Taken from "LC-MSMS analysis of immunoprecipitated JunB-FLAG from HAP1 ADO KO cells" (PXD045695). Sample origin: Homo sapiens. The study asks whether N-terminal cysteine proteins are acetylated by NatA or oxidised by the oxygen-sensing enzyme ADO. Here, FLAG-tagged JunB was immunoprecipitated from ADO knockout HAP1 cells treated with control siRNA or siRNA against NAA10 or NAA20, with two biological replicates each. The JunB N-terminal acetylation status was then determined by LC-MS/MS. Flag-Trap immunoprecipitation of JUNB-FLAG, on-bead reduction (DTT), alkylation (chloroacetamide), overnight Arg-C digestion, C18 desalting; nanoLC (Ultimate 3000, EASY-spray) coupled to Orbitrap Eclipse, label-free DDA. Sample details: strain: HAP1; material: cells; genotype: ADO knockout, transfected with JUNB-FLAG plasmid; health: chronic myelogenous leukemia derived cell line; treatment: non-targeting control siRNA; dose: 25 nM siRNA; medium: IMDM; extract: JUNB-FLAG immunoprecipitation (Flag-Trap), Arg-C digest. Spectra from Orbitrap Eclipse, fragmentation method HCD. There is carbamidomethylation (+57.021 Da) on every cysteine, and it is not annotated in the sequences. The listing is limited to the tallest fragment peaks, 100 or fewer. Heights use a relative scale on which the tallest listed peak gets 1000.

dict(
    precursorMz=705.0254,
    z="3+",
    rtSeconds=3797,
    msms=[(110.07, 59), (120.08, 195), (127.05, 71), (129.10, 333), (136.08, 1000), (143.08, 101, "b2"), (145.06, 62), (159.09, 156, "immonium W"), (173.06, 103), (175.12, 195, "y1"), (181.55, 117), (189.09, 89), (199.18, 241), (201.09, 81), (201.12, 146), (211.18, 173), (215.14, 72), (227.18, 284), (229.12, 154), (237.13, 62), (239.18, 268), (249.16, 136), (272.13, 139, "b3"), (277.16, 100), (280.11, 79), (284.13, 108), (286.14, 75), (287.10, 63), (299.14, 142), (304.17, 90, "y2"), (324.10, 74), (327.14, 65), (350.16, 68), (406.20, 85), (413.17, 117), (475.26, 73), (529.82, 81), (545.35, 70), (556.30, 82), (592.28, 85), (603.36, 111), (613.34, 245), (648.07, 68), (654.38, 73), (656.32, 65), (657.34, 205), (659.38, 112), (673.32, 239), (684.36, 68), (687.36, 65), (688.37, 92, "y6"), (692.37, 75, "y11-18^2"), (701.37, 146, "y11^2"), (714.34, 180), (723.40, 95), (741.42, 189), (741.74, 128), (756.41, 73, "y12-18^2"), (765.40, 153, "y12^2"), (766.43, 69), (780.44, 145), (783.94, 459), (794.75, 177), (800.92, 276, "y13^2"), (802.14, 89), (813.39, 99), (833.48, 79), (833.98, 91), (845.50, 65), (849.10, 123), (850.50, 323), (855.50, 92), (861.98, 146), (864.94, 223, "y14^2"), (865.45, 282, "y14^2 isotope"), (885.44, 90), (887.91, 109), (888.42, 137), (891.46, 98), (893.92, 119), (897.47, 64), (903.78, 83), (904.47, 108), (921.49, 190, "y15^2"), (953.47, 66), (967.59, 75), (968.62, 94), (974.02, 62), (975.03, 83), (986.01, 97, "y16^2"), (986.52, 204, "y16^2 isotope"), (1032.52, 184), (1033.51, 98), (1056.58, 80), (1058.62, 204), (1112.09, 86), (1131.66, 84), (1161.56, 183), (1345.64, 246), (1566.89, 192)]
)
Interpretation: AAELQAQWERLEALAEER
Match confidence: strong
Other contenders: n/a
PTMs: none | Elemental formula: C91H145N27O31 | Calculated monoisotopic mass: 2112.0600 Da | Mass error: -2.7 ppm | Share of listed intensity explained: 18% | Protein match: Spectrin beta chain, non-erythrocytic 2 (SPTBN2, O15020) | Residues: 722-739 | Species: Homo sapiens | Order not shown by the fragments: W8-E12, A13-E16